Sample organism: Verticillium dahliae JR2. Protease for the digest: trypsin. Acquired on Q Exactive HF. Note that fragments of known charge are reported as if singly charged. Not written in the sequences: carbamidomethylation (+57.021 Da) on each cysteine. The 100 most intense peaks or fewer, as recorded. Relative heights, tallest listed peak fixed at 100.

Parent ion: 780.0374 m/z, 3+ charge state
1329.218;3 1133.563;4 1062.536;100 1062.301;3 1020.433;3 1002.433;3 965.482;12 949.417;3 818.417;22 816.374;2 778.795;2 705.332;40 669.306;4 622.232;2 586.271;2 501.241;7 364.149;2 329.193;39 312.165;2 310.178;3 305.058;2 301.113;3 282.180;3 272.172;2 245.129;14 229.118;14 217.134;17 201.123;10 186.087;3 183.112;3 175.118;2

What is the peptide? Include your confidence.
EVVEETFDANAAPFLGFGDGPR, near certain

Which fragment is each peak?
* 175.118 = y_1+
* 272.172 = y_2+
* 329.193 = y_3+
* 501.241 = y_5+
* 705.332 = y_7+
* 818.417 = y_8+
* 965.482 = y_9+
* 1062.536 = y_10+
* 1133.563 = y_11+
* 229.118 = b_2+
* 586.271 = b_5+
* 949.417 = b_8+
* 312.165 = y_3-NH3+
* 310.178 = b_3-H2O+
* 669.306 = b_6-H2O+
* 816.374 = b_7-H2O+
* 1002.433 = b_9-H2O+
* 201.123 = a_2+
* 186.087 = AN internal
* 217.134 = PF-CO internal
* 245.129 = PF internal
* 301.113 = DAN internal
* 364.149 = TFD internal

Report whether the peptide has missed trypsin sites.
No, none.